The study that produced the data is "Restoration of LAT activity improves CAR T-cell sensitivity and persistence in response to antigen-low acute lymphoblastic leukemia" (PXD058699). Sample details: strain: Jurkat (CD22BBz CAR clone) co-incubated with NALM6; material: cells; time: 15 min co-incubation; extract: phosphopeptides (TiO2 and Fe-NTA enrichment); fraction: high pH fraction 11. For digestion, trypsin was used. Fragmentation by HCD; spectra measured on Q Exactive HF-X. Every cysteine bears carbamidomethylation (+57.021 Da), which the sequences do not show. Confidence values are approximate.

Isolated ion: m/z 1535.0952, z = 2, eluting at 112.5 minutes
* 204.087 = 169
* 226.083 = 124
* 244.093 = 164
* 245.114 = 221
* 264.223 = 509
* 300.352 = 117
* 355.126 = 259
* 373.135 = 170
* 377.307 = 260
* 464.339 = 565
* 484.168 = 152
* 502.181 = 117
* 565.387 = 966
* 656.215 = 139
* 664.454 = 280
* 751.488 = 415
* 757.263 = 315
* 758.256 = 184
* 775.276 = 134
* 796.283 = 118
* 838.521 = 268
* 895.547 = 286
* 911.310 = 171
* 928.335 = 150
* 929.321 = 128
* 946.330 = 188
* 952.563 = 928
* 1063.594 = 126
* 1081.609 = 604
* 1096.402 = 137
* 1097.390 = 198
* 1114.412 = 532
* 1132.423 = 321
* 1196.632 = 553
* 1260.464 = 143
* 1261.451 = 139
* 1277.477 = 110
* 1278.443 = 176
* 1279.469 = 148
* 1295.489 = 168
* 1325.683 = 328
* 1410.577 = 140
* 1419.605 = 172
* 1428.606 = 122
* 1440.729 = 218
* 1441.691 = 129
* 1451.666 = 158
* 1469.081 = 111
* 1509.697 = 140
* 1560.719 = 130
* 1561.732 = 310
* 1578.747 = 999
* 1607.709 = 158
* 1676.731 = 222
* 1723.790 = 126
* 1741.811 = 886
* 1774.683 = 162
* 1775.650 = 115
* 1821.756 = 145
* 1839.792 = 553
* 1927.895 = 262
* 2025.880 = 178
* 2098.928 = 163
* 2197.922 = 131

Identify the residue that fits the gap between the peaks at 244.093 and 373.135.
Gap 129.042: glutamate (E), residue mass 129.043.

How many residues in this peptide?
27 residues long.

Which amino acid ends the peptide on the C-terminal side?
K, lysine.

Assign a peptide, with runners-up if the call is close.
ENEEGDTGNWYS[+79.9663]S[+79.9663]DEDEGGSSVTSILK[+4.0251]
ID confidence: 99%
Alternative assignments: none in contention

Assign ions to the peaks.
226.083 -> b2-H2O | 244.093 -> b2 | 264.223 -> y2 | 355.126 -> b3-H2O | 373.135 -> b3 | 377.307 -> y3 | 464.339 -> y4 | 484.168 -> b4-H2O | 502.181 -> b4 | 565.387 -> y5 | 656.215 -> b6-H2O | 664.454 -> y6 | 751.488 -> y7 | 757.263 -> b7-H2O | 758.256 -> b7-NH3 | 775.276 -> b7 | 838.521 -> y8 | 895.547 -> y9 | 928.335 -> b9-H2O | 929.321 -> b9-NH3 | 946.330 -> b9 | 952.563 -> y10 | 1063.594 -> y11-H2O | 1081.609 -> y11 | 1114.412 -> b10-H2O | 1132.423 -> b10 | 1196.632 -> y12 | 1277.477 -> b11-H2O | 1278.443 -> b11-NH3 | 1295.489 -> b11 | 1325.683 -> y13 | 1607.709 -> y15 | 1676.731 -> y16-H3PO4 | 1774.683 -> y16 | 1839.792 -> y17-H3PO4 | 2025.880 -> y18-H3PO4

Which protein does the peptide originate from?
Zinc finger CCCH domain-containing protein 4 (ZC3H4, Q9UPT8), residues 796 to 822.

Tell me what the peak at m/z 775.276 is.
m/z 775.276 is due to b7, that is, the first 7 residues (ENEEGDT), charge 1+.

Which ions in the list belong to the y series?
y2, y3, y4, y5, y6, y7, y8, y9, y10, y11, y12, y13, y15 and y16.

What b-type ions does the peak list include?
b2, b3, b4, b7, b9, b10 and b11.